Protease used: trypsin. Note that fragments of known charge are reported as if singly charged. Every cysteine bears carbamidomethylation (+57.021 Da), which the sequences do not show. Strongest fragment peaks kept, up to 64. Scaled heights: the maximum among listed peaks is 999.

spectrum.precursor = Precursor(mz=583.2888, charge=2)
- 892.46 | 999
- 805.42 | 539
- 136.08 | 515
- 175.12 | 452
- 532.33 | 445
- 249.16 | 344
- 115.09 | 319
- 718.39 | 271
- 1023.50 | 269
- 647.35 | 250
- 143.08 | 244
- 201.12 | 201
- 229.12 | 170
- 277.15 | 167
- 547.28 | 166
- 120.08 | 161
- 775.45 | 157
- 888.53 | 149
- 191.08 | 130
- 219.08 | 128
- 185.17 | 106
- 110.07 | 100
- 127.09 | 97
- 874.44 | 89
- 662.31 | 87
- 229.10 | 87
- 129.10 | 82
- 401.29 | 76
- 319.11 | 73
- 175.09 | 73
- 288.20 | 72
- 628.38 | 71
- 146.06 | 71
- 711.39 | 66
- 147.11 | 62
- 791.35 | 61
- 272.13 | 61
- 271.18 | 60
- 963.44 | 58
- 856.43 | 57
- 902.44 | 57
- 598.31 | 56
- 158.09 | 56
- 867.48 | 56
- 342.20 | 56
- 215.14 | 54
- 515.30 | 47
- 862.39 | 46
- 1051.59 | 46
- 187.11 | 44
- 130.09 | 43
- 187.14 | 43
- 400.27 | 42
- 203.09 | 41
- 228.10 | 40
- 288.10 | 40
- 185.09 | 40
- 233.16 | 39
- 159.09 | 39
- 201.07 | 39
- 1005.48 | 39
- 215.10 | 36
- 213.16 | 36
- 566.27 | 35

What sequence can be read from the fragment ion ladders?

The precursor at m/z 583.2888 with charge 2+ has a neutral mass of 1164.563 Da.

y series, C-terminal end first, starting from the mass of water plus a proton (19.018):
y1 175.12: +156.10 = R
y2 288.20: +113.08 = L/I
y3 401.29: +113.09 = L/I
y4 532.33: +131.04 = M
y5 647.35: +115.02 = D
y6 718.39: +71.04 = A
y7 805.42: +87.03 = S
y8 892.46: +87.04 = S
y9 1023.50: +131.04 = M
From the last y ion up to MH+: 142.07 = maybe A + A

What the steps support is (142.07 Da)MSSADMLLR; they leave the rest open. Any L could be I.

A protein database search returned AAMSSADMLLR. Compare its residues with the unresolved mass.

142.07 Da is AA, whose residues add up to 142.074.
Calculated mass 1164.563 Da; observed 1164.563 Da.

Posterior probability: 99%
Explained peaks: y1 (175.12), y2 (288.20), y3 (401.29), y4 (532.33), y5 (647.35), y6 (718.39), y7 (805.42), y8 (892.46), y9 (1023.50), b2 (143.08), y1-NH3 (158.09), y2-NH3 (271.18), y4-NH3 (515.30), y8-H2O (874.44), y9-H2O (1005.48), a2 (115.09), AM-CO internal (175.09), MS-CO internal (191.08), MS-H2O internal (201.07), AM internal (203.09), MS internal (219.08)